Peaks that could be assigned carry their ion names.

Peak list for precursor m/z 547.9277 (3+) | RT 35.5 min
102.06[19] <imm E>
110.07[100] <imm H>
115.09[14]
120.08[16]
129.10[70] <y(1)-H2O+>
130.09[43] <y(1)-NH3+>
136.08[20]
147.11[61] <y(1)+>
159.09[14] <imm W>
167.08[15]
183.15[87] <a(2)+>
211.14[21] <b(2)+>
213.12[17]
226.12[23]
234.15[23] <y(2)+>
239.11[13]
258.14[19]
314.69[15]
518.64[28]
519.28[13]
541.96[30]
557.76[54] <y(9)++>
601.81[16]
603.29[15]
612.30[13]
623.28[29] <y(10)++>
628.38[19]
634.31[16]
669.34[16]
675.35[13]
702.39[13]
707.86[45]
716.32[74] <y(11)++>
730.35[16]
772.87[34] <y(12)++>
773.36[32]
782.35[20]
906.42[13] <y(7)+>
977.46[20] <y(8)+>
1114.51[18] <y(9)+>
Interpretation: PIWMHAEEREESK
Match probability: 99%
Modified residues: none
Calculated monoisotopic mass: 1640.7617 Da
Matched intensity: 60%
Bond coverage: 8 of 12
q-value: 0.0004
Protein's organism: Mus musculus
Precursor neutral mass: 1640.761 Da

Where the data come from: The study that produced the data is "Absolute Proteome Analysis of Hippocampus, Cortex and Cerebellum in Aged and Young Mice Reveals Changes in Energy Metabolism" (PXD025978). Derived from Mus musculus. Proteolysis was carried out with trypsin. Setup: Q Exactive HF, HCD.